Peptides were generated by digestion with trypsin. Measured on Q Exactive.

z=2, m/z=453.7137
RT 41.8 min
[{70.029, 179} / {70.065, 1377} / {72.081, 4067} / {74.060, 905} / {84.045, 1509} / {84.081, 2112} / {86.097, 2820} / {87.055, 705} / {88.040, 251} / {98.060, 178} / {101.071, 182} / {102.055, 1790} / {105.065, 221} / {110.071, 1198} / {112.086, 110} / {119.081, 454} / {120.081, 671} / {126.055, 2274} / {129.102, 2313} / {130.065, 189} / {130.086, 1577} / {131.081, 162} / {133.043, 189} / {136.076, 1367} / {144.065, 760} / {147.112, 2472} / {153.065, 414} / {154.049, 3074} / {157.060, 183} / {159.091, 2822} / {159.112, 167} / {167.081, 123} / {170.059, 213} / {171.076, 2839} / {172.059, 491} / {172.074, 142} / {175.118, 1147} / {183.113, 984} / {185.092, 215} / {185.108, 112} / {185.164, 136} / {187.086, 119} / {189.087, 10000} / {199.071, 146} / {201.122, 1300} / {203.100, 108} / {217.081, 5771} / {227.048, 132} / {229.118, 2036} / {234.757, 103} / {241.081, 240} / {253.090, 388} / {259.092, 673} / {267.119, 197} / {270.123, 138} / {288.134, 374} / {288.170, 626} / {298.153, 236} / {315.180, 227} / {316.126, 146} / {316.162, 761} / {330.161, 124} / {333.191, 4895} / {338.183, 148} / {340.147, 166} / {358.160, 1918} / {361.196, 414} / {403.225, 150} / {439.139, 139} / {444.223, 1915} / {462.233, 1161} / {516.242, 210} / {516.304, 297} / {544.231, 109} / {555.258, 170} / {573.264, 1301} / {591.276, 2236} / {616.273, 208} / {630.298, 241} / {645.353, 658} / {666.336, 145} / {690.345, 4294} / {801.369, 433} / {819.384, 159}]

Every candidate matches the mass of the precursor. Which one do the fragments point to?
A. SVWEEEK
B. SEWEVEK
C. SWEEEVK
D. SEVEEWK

D (SEVEEWK). The matched b and y ions number 2 for A, 4 for B, 2 for C and 7 for D.

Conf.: confident, 99%
Peak assignments: 72.081 (immonium V), 84.045 (immonium E-H2O), 84.081 (immonium K-NH3), 102.055 (immonium E), 129.102 (y1-H2O+), 130.086 (y1-NH3+), 147.112 (y1+), 159.091 (immonium W), 189.087 (a2+), 199.071 (b2-H2O+), 201.122 (int(EV-CO)), 217.081 (b2+), 229.118 (int(EV)), 241.081 (int(EE-H2O)), 259.092 (int(EE)), 288.134 (int(EW-CO)), 315.180 (y2-H2O+), 316.126 (int(EW)), 316.162 (y2-NH3+), 333.191 (y2+), 340.147 (int(EVE-H2O)), 358.160 (int(EVE)), 444.223 (y3-H2O+), 462.233 (y3+), 573.264 (y4-H2O+), 591.276 (y4+), 690.345 (y5+), 801.369 (y6-H2O+), 819.384 (y6+)